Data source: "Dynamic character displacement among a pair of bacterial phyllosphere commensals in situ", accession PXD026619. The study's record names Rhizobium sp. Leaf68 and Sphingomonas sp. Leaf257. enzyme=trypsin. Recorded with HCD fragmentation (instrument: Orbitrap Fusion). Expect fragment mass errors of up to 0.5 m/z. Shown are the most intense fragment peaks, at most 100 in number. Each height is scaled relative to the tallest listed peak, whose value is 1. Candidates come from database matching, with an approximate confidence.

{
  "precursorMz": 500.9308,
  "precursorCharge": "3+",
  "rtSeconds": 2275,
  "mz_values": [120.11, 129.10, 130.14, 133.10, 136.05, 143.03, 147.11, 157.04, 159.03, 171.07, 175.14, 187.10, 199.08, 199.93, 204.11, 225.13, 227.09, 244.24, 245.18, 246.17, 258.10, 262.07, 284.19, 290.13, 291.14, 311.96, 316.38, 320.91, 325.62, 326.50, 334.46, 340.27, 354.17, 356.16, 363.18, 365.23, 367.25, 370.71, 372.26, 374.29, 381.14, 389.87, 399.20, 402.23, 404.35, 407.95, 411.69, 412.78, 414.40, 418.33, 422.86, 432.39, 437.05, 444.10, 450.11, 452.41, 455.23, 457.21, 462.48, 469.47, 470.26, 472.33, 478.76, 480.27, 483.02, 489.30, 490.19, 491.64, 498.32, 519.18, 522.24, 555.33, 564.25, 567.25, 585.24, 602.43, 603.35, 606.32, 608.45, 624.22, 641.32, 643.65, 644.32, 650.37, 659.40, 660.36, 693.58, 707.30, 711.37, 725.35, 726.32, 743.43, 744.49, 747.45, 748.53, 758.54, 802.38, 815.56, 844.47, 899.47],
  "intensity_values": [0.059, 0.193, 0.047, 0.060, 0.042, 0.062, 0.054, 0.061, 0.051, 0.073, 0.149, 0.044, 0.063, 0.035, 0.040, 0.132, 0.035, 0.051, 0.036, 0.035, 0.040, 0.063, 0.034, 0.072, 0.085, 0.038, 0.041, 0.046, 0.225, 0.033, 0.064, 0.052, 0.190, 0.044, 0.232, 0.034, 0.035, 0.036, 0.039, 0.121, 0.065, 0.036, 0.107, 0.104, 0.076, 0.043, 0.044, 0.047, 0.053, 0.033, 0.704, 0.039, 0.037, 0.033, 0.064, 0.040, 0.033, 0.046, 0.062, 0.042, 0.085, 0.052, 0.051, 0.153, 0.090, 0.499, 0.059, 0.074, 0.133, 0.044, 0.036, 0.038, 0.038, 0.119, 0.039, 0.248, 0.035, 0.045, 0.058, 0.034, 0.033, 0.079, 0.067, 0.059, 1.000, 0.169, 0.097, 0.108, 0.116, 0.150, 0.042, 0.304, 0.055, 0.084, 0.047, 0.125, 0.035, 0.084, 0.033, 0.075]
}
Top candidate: HSSSVSTGVGLSNIR, very high, 99%
PTMs: none
Chemical formula: C61H105N21O23
Bonds covered: 10 of 14
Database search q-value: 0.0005
Measured neutral mass: 1499.771 Da
Residues whose order the peaks leave open: H1-S2, S6-T7, N13-I14
Ions assigned:
- 175.14: y1
- 225.13: b2
- 284.19: a3
- 363.18: b8-H2O 2+
- 381.14: b4-H2O
- 399.20: b4
- 402.23: y3
- 470.26: a5
- 480.27: b5-H2O
- 489.30: y4
- 490.19: y4 iso1
- 498.32: b5
- 567.25: b6-H2O
- 602.43: y5
- 603.35: y5 iso1
- 659.40: y6
- 660.36: y6 iso1
- 725.35: b8-H2O
- 726.32: b8-H2O iso1
- 743.43: b8
- 744.49: b8 iso1
- 758.54: y7
- 815.56: y8
- 899.47: b10